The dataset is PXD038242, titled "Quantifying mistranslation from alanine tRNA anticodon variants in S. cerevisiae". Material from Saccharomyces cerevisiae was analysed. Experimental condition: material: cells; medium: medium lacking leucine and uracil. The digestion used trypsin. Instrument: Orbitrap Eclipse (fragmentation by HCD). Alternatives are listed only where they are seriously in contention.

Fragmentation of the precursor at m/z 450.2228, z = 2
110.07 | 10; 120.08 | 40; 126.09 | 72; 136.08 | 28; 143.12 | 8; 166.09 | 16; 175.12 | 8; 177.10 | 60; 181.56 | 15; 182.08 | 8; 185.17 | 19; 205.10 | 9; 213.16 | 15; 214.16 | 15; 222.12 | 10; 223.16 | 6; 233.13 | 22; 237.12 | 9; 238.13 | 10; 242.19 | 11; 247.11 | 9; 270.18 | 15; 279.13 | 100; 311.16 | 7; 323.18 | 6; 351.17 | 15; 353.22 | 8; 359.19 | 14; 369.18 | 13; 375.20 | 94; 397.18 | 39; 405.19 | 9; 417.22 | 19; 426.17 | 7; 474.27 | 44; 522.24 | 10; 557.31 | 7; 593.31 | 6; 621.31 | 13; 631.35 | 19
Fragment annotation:
y2	279.13
b3	375.20
immonium K(ac)-NH3	126.09
a2	177.10
b4	474.27
immonium F	120.08
immonium Y	136.08
y5-CH4SO	631.35
internal K[+42.0106]VM[+15.9949]	417.22
internal K[+42.0106]V	270.18
b6-NH3^2	351.17
b5	621.31
internal K[+42.0106]V-CO	242.19
internal VM[+15.9949]	247.11
b2	205.10
immonium K(ac)	143.12
y1	182.08
b5-CH4SO	557.31
y3	426.17
b5^2	311.16
a5	593.31
Candidate peptides:
1. GFK[+42.0106]VM[+15.9949]PY [98%]
Chemical formula: C43H62N8O11S; Explained intensity: 70%; Backbone bonds with an ion: 5 of 6; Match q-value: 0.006; From protein: Isoleucine--tRNA ligase, cytoplasmic (ILS1, P09436); Position in protein: 174-180; Peptide ends: one end was not made by the enzyme; Residues the ladder does not order: G1-F2